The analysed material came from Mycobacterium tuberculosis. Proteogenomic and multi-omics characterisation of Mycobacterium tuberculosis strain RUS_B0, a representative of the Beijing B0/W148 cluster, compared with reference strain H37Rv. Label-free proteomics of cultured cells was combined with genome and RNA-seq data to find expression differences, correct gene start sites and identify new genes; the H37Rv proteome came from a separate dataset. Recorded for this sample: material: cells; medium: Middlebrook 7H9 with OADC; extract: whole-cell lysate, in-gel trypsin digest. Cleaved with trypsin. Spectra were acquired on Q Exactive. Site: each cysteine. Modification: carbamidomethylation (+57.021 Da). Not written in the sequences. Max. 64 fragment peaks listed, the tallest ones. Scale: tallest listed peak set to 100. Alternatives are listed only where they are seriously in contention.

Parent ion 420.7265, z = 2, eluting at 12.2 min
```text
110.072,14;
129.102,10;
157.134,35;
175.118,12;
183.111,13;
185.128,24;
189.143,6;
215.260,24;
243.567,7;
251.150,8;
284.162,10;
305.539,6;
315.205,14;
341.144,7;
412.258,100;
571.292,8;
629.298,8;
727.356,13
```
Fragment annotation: 315.205 [y3], 412.258 [y4], 727.356 [y7], 185.128 [b2], 129.102 [y1-H2O], 157.134 [a2]
Match: LAEDPPAK
Est. probability: 0.99
Alternatives: none close
Elemental formula: C37H61N9O13; Calculated monoisotopic mass: 839.4389 Da; Error: -0.5 ppm; Bond coverage: 4 of 7; Neutral mass: 839.438 Da